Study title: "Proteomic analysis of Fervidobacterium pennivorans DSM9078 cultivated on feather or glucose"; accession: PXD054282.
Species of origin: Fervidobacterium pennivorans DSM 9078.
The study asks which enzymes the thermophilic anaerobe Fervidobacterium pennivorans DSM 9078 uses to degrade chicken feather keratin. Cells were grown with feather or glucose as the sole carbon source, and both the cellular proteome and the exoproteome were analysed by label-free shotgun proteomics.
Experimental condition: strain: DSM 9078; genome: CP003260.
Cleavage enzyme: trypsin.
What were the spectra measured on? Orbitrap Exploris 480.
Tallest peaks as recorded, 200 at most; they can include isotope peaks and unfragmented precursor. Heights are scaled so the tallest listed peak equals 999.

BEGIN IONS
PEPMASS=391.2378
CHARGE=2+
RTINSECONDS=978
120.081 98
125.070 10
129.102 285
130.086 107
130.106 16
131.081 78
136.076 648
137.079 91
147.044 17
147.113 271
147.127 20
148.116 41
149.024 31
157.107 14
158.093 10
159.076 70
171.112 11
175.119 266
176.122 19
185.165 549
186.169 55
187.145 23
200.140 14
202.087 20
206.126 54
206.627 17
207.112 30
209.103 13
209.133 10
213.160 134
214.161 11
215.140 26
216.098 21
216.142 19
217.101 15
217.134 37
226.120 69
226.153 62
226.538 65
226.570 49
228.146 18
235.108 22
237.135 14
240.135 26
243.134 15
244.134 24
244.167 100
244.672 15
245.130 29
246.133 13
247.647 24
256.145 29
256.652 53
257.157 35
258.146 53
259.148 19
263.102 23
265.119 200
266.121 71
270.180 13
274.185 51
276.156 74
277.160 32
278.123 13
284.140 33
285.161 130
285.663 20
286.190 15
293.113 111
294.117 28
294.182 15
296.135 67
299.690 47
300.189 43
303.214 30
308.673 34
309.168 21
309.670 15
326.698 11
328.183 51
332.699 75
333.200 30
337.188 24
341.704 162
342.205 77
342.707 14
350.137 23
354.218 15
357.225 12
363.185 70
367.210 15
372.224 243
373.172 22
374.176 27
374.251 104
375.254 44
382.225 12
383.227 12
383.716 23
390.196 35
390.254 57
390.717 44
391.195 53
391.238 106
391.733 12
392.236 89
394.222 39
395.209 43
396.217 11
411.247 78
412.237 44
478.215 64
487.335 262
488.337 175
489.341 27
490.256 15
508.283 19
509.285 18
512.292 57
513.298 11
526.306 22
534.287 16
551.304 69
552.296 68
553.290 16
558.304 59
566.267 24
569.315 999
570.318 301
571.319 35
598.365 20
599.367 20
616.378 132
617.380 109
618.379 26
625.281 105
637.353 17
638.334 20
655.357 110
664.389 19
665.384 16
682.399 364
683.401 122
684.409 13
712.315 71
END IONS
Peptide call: VLGTHVR - 99%
Modified residues: none; Explained intensity: 41%; Bond coverage: 6 of 6; From protein: Alanine--tRNA ligase (alaS, H9U9P0); Protein positions: 571-577; Taxon: Fervidobacterium pennivorans; Stretches of unproven order: none
Peak annotations: {"175.119": "y1 +R", "274.185": "y2 +V", "411.247": "y3 +H", "512.292": "y4 +T", "256.652": "y4++", "569.315": "y5 +G", "285.161": "y5++", "682.399": "y6 +L", "341.704": "y6++", "213.160": "b2 +VL", "270.180": "b3 +G", "508.283": "b5 +TH", "157.107": "y1-H2O", "158.093": "y1-NH3", "257.157": "y2-NH3", "394.222": "y3-NH3", "247.647": "y4-H2O++", "551.304": "y5-H2O", "276.156": "y5-H2O++", "664.389": "y6-H2O", "332.699": "y6-H2O++", "185.165": "a2", "391.238": "parent++", "171.112": "internal LG", "237.135": "internal HV", "278.123": "internal GTH-H2O", "296.135": "internal GTH", "176.122": "y1 13C", "186.169": "a2 13C", "214.161": "b2 13C", "285.663": "y5++ 13C", "333.200": "y6-H2O++ 13C", "342.205": "y6++ 13C", "342.707": "y6++ 13C2", "513.298": "y4 13C", "570.318": "y5 13C", "571.319": "y5 13C2", "683.401": "y6 13C", "684.409": "y6 13C2"}
Likely also present: ASFDSEK [z=2] - y1 147.113, b2 159.076, y3 363.185, y4 478.215, y5 625.281, y6 712.315